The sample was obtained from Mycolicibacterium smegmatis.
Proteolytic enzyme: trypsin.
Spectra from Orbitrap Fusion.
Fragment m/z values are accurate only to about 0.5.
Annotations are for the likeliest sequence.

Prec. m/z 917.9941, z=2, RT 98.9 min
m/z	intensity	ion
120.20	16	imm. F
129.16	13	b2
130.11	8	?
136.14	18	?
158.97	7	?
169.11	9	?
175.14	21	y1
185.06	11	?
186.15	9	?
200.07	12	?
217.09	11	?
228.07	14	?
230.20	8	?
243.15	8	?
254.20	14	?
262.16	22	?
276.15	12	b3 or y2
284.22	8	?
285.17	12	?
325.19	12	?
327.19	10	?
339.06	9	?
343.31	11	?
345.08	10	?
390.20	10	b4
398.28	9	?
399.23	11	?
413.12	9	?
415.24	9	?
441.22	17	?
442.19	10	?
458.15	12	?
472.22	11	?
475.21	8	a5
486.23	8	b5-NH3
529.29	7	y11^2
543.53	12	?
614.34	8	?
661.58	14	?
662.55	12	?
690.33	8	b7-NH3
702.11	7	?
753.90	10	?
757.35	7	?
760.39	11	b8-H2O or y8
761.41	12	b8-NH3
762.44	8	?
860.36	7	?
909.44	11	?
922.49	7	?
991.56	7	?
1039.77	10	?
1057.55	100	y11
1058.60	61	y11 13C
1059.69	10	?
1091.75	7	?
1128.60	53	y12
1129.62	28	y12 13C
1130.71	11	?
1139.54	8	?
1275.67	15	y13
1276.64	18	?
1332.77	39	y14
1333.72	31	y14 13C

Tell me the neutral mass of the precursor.
Subtract 1.00728 from the m/z and multiply the result by 2: 1833.974 Da.

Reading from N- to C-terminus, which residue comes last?
Residue: arginine (R).

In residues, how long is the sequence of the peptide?
A total of 19 residues.

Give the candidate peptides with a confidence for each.
  GAFNLGFAPTVVAAATATR	0.99